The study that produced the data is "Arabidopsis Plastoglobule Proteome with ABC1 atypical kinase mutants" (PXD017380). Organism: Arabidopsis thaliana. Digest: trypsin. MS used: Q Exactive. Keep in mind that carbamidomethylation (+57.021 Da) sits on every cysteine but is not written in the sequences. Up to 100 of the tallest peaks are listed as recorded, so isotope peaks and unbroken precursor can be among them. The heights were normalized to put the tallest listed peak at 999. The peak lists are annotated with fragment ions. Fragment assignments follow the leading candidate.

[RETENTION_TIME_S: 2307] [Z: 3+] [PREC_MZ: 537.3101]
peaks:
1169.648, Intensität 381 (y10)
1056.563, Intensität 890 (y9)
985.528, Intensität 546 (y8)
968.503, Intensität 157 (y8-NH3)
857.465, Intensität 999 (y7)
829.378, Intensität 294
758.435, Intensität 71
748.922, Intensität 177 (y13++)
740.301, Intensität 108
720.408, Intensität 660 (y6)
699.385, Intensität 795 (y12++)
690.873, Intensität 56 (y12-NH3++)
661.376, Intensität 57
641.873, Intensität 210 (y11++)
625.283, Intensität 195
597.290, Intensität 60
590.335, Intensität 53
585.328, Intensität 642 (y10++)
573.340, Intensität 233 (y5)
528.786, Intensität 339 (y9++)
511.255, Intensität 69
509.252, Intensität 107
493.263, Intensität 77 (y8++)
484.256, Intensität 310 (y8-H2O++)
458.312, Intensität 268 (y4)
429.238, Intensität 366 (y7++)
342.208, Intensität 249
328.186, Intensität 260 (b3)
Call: LVDILAQHFDIVAR
Match confidence: near certain
Modified residues: none; Formula: C74H120N20O20; Calculated monoisotopic mass: 1608.8988 Da; Share of listed intensity explained: 85%; Cleavages seen: 10 of 13; Protein: Adenylosuccinate synthetase, chloroplastic (PURA, Q96529); Organism: Arabidopsis thaliana